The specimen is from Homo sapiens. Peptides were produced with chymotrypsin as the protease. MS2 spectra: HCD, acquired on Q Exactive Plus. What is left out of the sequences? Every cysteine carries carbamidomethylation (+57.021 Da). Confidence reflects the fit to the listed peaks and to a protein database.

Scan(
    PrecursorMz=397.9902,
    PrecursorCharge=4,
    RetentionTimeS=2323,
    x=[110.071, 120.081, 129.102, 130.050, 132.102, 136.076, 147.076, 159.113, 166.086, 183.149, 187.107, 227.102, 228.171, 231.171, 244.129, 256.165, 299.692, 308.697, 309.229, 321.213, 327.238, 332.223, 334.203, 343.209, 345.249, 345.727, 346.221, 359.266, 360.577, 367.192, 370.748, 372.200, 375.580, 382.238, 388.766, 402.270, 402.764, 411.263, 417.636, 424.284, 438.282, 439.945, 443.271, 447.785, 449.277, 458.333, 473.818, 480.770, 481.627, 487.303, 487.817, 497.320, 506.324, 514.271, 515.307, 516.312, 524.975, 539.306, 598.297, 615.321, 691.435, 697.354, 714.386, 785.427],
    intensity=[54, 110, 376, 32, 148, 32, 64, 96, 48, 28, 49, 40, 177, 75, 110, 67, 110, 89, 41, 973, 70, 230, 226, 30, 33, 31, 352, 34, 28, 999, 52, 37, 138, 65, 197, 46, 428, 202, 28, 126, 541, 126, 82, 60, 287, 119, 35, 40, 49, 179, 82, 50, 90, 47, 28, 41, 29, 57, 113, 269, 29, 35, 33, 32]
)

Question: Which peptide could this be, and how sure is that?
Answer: RPRAPIIAVTRNPQ
How sure: 0.99

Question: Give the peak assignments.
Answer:
  147.08 y1
  244.13 y2
  514.27 y4
  615.32 y5
  714.39 y6
  785.43 y7
  691.44 b6
  346.22 b6++
  402.76 b7++
  438.28 b8++
  487.82 b9++
  411.26 b11+++
  449.28 b12+++
  481.63 b13+++
  130.05 y1-NH3
  227.10 y2-NH3
  598.30 y5-NH3
  372.20 int(TRN)

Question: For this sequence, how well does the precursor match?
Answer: The computed m/z is 397.9903; the error is therefore -0.3 ppm.

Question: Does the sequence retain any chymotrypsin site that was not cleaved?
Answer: There are none.

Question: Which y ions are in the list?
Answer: y1, y2, y4, y5, y6 and y7.